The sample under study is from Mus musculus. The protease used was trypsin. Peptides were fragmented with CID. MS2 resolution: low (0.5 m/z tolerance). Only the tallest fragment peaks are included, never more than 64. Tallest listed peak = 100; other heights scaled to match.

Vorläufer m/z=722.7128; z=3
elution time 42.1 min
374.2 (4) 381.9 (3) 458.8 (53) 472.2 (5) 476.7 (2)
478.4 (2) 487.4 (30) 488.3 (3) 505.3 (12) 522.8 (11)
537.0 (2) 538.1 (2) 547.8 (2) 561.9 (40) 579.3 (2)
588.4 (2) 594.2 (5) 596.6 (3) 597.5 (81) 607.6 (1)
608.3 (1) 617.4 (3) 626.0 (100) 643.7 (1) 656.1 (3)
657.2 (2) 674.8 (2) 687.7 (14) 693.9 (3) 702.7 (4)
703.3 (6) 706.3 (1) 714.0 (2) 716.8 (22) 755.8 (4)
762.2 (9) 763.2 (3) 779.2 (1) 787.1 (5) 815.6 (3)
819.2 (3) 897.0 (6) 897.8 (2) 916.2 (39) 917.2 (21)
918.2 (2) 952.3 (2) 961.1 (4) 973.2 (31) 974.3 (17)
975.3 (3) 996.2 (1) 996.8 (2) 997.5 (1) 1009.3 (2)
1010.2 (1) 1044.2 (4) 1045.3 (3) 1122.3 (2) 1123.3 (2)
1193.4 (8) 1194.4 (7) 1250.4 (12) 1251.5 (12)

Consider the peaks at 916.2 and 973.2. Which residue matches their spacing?
Observed difference: 57.0. Matching residue: glycine (G). Residue mass: 57.0.

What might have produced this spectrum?
#1 (+229.16)-NQPSPQAGLAGPGPAGYGAAR	99%

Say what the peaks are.
b11(2+)	626.0
b10(2+)	597.5
y10(2+)	458.8
y10	916.2
y11	973.2
y11(2+)	487.4
prec-18(3+)	716.8
y10 M+1	917.2
y11 M+1	974.3
b11	1250.4
b8(2+)	505.3
b11 M+1	1251.5
y12(2+)	522.8
y8	762.2
b10	1193.4
b10 M+1	1194.4
y6	594.2
b2	472.2
y12	1044.2
b13(2+)	702.7
y17(2+)	755.8
y8 M+1	763.2
b4	656.1
y12 M+1	1045.3
y9	819.2
b8	1009.3
b9	1122.3
b7	952.3
b9 M+1	1123.3
b4 M+1	657.2
b8 M+1	1010.2

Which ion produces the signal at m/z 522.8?
At m/z 522.8: y12(2+), corresponding to the last 12 residues (AGPGPAGYGAAR), charge 2+.

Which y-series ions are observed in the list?
y6, y8, y9, y10, y11, y12 and y17.

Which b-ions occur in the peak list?
b2, b4, b7, b8, b9, b10, b11 and b13.